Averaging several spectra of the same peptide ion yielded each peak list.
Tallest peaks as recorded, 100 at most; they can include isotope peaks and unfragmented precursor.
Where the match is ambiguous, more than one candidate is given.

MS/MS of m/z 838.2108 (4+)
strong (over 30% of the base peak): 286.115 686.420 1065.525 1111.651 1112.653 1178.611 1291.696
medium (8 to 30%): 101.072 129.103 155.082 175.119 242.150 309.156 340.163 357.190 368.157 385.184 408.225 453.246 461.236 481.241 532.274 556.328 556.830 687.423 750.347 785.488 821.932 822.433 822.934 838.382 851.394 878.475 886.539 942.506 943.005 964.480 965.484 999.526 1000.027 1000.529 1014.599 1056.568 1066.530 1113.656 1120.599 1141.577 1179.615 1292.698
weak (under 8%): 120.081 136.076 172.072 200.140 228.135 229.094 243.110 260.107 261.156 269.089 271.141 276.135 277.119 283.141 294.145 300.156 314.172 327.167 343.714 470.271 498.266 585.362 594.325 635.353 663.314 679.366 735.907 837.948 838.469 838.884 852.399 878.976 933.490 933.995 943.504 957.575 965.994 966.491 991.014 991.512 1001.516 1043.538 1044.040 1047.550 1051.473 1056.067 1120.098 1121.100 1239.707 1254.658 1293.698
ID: KTLELTGEEKIDIGDLQNLQPGATVPVTLTR
Reliability: secure
Modifications: none
Molecular formula: C146H249N39O50
Intensity explained: 39%
Bond coverage: 15 of 30
Order not shown by the fragments: K1-L5, T6-E9, K10-D12, G14-D15, V25-T30
Peak labels:
y1 175.119
y7 785.488
y8 886.539
y9 957.575
y10 1014.599
y11 1111.651
y11++ 556.328
y12 1239.707
b5 585.362
b9 1001.516
b12++ 679.366
b12+++ 453.246
b13++ 735.907
b15++ 821.932
b16++ 878.475
b17++ 942.506
b18++ 999.526
b19++ 1056.067
b20++ 1120.098
b17-H2O++ 933.490
b18-NH3++ 991.014
b19-NH3++ 1047.550
int. QPG 283.141
int. PGAT 327.167
immonium Q 101.072
y11++ isotope 556.830
b15++ isotope 822.433
b15++ 2nd isotope 822.934
b16++ isotope 878.976
b17-H2O++ isotope 933.995
b17++ isotope 943.005
b17++ 2nd isotope 943.504
b18-NH3++ isotope 991.512
b18++ isotope 1000.027
b18++ 2nd isotope 1000.529
b19++ isotope 1056.568
y11 isotope 1112.653
y11 2nd isotope 1113.656
b20++ isotope 1120.599
b20++ 2nd isotope 1121.100

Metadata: Sample source (organism): Escherichia coli. Fragmentation | HCD.